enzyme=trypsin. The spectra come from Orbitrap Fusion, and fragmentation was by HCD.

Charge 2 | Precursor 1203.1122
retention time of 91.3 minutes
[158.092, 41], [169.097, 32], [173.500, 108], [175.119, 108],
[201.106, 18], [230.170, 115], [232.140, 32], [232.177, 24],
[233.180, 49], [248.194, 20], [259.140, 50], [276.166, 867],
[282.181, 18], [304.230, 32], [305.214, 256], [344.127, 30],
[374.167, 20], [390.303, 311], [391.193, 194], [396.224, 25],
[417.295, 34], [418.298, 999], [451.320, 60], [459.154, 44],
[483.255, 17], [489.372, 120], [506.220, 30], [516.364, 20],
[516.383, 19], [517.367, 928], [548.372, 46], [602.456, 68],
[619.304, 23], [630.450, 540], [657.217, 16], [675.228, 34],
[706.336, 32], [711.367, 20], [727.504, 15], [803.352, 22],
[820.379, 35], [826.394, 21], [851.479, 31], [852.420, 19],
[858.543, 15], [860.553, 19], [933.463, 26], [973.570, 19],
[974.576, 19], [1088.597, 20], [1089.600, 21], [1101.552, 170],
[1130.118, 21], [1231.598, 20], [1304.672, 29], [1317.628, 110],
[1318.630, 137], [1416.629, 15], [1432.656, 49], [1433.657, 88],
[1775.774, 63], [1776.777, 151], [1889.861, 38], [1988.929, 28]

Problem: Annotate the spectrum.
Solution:
175.119: y1
276.166: y2
391.193: y3
506.220: y4
619.304: y5
706.336: y6
820.379: y7
933.463: y8
1101.552: y10
1317.628: y12
1432.656: y13
1775.774: y16
418.298: b1
517.367: b2
630.450: b3
727.504: b4
858.543: b5
973.570: b6
1088.597: b7
1304.672: b9
158.092: y1-NH3
259.140: y2-NH3
374.167: y3-NH3
803.352: y7-NH3
390.303: a1
489.372: a2
602.456: a3
169.097: internal-PA
282.181: internal-PAL
344.127: internal-PMD
396.224: internal-PALN
459.154: internal-PMDD
483.255: internal-PALNS
675.228: internal-PMDDSE
305.214: intact tag
974.576: b6 13C
1089.600: b7 13C
1318.630: y12 13C

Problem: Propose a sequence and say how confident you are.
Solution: [+304.2071]-LVLPMDDSEPALNSLDDTR
Chance of being right: 99%

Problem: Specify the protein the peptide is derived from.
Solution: Sodium/hydrogen exchanger 6 (Slc9a6, D3ZJ86), residues 699 to 717.

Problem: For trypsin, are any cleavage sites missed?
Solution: There are none.